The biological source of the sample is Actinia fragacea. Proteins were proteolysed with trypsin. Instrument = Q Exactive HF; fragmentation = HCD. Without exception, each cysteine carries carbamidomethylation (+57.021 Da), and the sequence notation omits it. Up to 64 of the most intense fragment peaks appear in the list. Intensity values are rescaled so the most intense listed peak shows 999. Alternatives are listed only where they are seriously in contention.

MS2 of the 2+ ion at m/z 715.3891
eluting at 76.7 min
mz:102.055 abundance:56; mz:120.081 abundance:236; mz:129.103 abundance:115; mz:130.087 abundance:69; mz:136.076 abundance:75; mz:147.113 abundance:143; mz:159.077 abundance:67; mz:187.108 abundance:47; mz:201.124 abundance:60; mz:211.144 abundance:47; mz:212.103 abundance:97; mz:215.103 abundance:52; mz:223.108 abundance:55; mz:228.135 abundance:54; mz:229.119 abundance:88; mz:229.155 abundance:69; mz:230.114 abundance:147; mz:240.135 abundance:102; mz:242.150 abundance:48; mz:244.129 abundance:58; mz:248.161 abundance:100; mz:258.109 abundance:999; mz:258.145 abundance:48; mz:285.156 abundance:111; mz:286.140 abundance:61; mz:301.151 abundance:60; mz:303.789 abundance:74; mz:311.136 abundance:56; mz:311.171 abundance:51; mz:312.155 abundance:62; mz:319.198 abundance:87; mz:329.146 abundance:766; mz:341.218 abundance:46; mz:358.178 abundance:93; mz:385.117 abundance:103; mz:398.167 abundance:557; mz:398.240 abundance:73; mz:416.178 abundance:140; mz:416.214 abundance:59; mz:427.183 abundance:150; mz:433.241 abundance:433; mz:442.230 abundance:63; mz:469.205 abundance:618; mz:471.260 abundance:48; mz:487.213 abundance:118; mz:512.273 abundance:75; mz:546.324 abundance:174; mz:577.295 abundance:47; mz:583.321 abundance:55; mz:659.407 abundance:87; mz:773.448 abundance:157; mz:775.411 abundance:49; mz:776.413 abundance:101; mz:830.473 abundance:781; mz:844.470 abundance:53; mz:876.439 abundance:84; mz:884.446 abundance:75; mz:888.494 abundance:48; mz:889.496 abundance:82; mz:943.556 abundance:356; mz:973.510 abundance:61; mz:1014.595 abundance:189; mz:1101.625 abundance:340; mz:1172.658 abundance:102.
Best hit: [Carbamyl]-DVASALGNLINATK - strong, 85%
Modified residues: carbamylation on the N-terminus
Mass error: +4.5 ppm
Share of listed intensity explained: 76%
Stretches of unproven order: D1-V2
Peak identities: 147.11 = y1 +K | 248.16 = y2 +T | 319.20 = y3 +A | 433.24 = y4 +N | 546.32 = y5 +I | 659.41 = y6 +L | 773.45 = y7 +N | 830.47 = y8 +G | 943.56 = y9 +L | 1014.60 = y10 +A | 1101.63 = y11 +S | 1172.66 = y12 +A | 258.11 = b2 +[Carbamyl]-DV | 329.15 = b3 +A | 416.18 = b4 +S | 487.21 = b5 +A | 884.45 = b9 | 129.10 = y1-H2O | 130.09 = y1-NH3 | 416.21 = y4-NH3 | 311.14 = b3-H2O | 398.17 = b4-H2O | 469.21 = b5-H2O | 230.11 = a2 | 301.15 = a3 | 159.08 = internal-AS | 228.14 = internal-NL | 240.14 = internal-VAS-H2O | 242.15 = internal-ALG | 258.15 = internal-VAS | 285.16 = internal-LGN | 341.22 = internal-NLI | 398.24 = internal-LGNL